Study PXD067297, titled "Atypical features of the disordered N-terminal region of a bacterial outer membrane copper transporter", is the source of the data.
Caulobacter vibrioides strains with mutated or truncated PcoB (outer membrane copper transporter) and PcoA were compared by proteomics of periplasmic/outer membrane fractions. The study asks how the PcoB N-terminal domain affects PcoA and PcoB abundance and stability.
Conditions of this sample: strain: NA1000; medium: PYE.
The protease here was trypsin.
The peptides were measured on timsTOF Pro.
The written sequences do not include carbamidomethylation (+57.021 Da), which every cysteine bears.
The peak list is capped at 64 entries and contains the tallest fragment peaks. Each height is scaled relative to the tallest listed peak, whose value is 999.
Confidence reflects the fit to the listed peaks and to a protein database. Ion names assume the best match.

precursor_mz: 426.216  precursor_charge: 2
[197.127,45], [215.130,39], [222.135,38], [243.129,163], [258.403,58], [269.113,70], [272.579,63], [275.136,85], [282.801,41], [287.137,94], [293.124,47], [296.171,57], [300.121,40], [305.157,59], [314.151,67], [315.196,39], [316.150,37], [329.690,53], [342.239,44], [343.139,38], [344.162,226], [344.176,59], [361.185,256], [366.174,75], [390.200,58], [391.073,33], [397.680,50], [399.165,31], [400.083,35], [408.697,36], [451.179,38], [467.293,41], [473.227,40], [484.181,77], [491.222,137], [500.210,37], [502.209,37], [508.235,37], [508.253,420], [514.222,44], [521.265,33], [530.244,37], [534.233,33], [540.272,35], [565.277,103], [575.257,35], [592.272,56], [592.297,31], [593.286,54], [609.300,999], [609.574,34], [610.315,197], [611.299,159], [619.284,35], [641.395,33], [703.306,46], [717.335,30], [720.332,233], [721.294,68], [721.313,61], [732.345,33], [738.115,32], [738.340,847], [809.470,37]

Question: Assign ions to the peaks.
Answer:
361.185: y3
508.253: y4
609.300: y5
305.157: y5 2+
738.340: y6
344.176: b3
287.137: y2-NH3
344.162: y3-NH3
491.222: y4-NH3
592.272: y5-NH3
720.332: y6-H2O
721.313: y6-NH3

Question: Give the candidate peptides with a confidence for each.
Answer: LETFGER
Certainty: 98%
Alternatives: none found

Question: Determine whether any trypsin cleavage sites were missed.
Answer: Missed cleavages: none.

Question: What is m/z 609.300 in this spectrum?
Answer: That peak, m/z 609.300, is y5: the last 5 residues (TFGER), charge 1+.

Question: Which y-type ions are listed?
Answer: y3, y4, y5 and y6.

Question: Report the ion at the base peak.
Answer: m/z 609.300 is y5: the last 5 residues (TFGER), charge 1+.